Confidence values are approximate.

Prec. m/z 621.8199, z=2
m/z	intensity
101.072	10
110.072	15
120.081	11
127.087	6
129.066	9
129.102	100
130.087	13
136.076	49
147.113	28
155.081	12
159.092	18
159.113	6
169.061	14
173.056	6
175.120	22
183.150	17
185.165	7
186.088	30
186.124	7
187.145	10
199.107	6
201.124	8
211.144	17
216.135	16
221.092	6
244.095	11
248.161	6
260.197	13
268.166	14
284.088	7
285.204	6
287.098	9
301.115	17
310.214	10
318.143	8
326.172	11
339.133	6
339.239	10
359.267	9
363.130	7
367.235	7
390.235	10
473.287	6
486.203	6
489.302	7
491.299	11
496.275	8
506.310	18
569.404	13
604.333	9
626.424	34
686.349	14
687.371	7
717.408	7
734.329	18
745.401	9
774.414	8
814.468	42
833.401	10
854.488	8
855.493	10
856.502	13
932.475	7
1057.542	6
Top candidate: GQDQPLDVAATK (confidence 99%)
Modified residues: none
Formula: C52H87N15O20
Theoretical neutral mass: 1241.6252 Da
Precursor error: +0.1 ppm
Backbone bonds with an ion: 9 of 11
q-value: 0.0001
Order not shown by the fragments: G1-Q2
Matched peaks: imm. Q at 101.072, y1-H2O at 129.102, y1-NH3 at 130.087, y1 at 147.113, b2-NH3 at 169.061, b2 at 186.088, y2 at 248.161, b3-NH3 at 284.088, b3 at 301.115, internal-PLD at 326.172, y4 at 390.235, y5 at 489.302, internal-PLDVA at 496.275, y6 at 604.333, y7 at 717.408, y8 at 814.468, y10 at 1057.542

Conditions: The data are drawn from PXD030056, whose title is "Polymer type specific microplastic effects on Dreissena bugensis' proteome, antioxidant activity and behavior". In terms of species, the sample is from Dreissena rostriformis bugensis. The sample: material: digestive gland. For digestion, trypsin was used. Which instrument? Q Exactive HF-X.